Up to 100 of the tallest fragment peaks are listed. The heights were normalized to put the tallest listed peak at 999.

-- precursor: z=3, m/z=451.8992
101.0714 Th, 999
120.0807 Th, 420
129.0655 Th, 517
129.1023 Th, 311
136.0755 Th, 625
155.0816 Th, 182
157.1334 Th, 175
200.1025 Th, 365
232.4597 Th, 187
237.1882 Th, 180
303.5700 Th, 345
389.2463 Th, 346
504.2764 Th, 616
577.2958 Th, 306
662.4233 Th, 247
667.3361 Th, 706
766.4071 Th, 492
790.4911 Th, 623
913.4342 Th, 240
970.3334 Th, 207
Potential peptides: {"GAAGALM[+15.9949]VYDITR": "near certain, 99%"}
Mods: oxidation on M7; Chemical formula: C58H96N16O19S; Intensity explained: 61%; Organism: Bos taurus
Peaks accounted for: a2+ at 101.0714, b2+ at 129.0655, imm Y at 136.0755, b3+ at 200.1025, y3+ at 389.2463, y4+ at 504.2764, y5+ at 667.3361, y6+ at 766.4071, y7+ at 913.4342

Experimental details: Derived from Bos taurus. Recorded for this sample: strain: German Holstein; material: kidney cortex and medulla; medium: total mixed ration, 15% crude protein. Proteins were cut into peptides with trypsin. The mass spectrometer used for acquisition was Q Exactive HF.